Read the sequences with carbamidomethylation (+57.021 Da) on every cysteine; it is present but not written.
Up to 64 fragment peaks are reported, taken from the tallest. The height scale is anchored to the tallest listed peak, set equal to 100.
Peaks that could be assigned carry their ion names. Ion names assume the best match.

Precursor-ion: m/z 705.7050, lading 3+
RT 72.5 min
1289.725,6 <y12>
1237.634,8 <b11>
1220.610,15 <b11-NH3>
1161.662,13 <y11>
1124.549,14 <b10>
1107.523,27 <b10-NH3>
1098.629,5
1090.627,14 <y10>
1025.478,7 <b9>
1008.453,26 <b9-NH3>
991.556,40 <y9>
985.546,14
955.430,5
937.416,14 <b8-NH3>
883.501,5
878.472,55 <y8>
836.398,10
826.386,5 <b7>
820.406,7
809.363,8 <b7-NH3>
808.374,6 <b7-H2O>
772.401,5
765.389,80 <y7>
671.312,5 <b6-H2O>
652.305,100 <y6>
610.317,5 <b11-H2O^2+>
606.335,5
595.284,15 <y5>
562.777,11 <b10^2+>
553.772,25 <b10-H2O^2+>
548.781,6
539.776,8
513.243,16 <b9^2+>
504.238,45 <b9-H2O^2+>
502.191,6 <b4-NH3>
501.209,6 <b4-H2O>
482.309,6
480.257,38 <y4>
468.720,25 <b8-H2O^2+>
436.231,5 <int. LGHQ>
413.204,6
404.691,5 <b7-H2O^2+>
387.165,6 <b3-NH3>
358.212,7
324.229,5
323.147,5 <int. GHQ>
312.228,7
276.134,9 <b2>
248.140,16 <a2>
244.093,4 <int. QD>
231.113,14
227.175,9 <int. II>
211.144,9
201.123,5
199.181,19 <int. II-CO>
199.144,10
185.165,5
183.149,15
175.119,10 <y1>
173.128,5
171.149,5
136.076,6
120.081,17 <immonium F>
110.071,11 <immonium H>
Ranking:
  QFQDLGHQAVIIIGDFTGR - 99%
Modifications: none
Molecular formula: C95H147N27O28
Monoisotopic mass: 2114.0909 Da
Mass error: +1.1 ppm
Intensity explained: 81%
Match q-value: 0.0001
Observed mass: 2114.093 Da
Residues whose order the peaks leave open: Q1-F2, Q3-H7, F16-G18

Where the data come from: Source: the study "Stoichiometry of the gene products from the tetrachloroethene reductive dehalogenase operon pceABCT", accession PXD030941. The biological material was derived from Dehalobacter restrictus. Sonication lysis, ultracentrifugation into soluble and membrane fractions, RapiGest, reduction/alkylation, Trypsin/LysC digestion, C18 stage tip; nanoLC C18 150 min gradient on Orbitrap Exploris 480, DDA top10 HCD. The sample was digested using trypsin. Instrument used: Orbitrap Exploris 480. Fragmentation used: HCD.